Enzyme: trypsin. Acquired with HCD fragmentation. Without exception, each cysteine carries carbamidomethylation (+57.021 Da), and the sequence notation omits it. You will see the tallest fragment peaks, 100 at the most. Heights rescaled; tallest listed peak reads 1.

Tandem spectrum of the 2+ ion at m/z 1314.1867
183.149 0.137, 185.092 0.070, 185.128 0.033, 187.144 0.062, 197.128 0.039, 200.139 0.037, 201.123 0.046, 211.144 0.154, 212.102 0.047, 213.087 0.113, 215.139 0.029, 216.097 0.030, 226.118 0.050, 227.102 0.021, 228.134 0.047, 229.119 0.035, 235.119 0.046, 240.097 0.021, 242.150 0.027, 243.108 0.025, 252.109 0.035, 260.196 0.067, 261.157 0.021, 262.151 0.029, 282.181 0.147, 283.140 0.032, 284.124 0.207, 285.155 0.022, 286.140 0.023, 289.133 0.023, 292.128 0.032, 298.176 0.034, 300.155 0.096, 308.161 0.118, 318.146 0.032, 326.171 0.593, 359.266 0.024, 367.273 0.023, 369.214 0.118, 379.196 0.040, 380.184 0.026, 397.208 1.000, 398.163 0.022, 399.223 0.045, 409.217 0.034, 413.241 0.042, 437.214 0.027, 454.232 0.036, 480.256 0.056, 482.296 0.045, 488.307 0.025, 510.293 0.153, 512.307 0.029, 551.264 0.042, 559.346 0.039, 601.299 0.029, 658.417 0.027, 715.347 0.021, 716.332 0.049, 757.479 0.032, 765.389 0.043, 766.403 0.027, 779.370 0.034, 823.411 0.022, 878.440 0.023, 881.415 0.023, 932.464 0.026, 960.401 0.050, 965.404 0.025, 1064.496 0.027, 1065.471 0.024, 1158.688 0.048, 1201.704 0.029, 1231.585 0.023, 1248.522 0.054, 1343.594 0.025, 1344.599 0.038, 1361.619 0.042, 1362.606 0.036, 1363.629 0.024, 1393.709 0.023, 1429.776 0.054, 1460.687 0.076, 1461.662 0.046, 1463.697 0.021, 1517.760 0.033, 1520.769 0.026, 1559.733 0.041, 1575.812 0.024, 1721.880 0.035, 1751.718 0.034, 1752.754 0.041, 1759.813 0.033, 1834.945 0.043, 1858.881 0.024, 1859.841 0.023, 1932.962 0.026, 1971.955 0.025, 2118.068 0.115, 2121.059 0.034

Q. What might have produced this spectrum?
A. DPLAIPADLGFDEDCKIVVAEVIK
P(correct): 99%

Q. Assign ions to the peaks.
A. internal PL-CO at 183.149, a2 at 185.092, internal LA at 185.128, internal DL-CO at 201.123, internal PL at 211.144, b2 at 213.087, internal DL at 229.119, y2 at 260.196, internal PLA at 282.181, internal PAD at 284.124, internal DLG at 286.140, internal CK at 289.133, a3 at 298.176, internal ADL at 300.155, b3-H2O at 308.161, b3 at 326.171, y3 at 359.266, a4 at 369.214, b4-H2O at 379.196, b4 at 397.208, internal VVAE at 399.223, internal AEVI at 413.241, internal PADLG at 454.232, a5 at 482.296, y4 at 488.307, b5 at 510.293, y5 at 559.346, internal PADLGF at 601.299, y6 at 658.417, y7 at 757.479, y10 at 1158.688, y15 at 1721.880, y16 at 1834.945, y17-NH3 at 1932.962, y19 at 2118.068

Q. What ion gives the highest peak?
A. That's b4 at m/z 397.208, in other words the first 4 residues (DPLA), charge 1+.

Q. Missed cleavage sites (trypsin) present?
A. The count is 1, after K16.

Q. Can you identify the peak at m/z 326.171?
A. m/z 326.171 is assigned as b3, that is, the first 3 residues (DPL), charge 1+.

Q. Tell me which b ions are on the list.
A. b2, b3, b4 and b5.